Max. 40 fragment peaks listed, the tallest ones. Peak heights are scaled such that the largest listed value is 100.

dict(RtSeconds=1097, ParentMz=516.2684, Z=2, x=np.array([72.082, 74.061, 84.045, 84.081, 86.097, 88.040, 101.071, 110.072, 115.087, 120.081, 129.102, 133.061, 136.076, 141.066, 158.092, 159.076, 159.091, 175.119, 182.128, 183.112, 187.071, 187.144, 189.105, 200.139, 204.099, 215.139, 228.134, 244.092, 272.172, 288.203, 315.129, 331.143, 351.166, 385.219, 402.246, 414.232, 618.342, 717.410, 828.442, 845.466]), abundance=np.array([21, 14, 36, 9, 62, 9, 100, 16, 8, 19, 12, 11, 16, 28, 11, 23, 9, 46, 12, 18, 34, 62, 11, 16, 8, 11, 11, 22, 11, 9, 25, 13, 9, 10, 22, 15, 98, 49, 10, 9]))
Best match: ADQVCINLR - secure, 99%
Modifications: none
Explained intensity: 68%
Bond coverage: 6 of 8
Organism: Homo sapiens
Neutral mass: 1030.522 Da
Residues whose order the peaks leave open: A1-D2, C5-I6
Interpreted peaks:
immonium V	72.082
immonium Q-NH3	84.045
immonium L/I	86.097
immonium D	88.040
immonium Q	101.071
y1-NH3	158.092
a2	159.076
y1	175.119
b2	187.071
internal-QV-CO	200.139
internal-QV	228.134
internal-DQ	244.092
y2	288.203
b3	315.129
internal-QVC	331.143
y3-NH3	385.219
y3	402.246
y5	618.342
y6	717.410
y7-NH3	828.442
y7	845.466

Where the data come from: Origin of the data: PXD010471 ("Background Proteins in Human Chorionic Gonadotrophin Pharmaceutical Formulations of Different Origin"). This sample is of Homo sapiens origin. The study surveys proteins other than human chorionic gonadotrophin in commercial hCG pharmaceutical formulations. Several batches of urine-derived products and one recombinant product were digested and analysed by shotgun proteomics to identify contaminating urinary proteins. The protein sample was treated with trypsin for digestion. Acquisition: HCD on Q Exactive.